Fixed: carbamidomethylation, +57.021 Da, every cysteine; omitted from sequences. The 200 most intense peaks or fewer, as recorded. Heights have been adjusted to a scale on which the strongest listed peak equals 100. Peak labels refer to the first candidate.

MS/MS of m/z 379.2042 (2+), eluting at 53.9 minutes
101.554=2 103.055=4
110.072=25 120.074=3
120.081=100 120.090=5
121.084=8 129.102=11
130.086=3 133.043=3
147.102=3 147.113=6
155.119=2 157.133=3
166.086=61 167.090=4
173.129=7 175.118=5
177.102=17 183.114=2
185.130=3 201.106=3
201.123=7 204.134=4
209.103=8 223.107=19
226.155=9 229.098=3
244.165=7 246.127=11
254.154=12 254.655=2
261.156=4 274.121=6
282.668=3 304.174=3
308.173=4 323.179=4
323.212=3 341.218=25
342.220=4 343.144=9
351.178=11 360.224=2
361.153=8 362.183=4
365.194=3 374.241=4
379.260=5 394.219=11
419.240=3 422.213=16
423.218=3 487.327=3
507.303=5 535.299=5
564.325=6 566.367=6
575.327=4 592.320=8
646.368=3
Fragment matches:
120.08	imm(F)
166.09	y1
110.07	imm(H)
223.11	y2
422.21	b5
394.22	a5
351.18	b4
121.08	imm(F) 13C
209.10	int(HA)
592.32	b7
564.33	a7
507.30	a6
535.30	b6
167.09	y1 13C
308.17	int(VHA)
185.13	int(AL)
423.22	b5 13C
365.19	int(GVHA)
157.13	int(AL-CO)
Sequence: GGVHALGF, probability 0.90
Formula: C35H52N10O9 | Share of listed intensity explained: 56% | Protein: NACHT domain-containing protein (CHLRE_17g723450v5, A0A2K3CQG1) | Taxon: Chlamydomonas reinhardtii | Specificity: one end was not made by the enzyme | Order not fixed by the main ion series: G1-H4

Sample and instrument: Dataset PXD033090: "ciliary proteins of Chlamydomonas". Taxonomy: Chlamydomonas reinhardtii. Experimental condition: strain: 21gr (CC-1690, mt+); genotype: wild type; material: cilia. Protease used: trypsin. Measured on Q Exactive HF (HCD).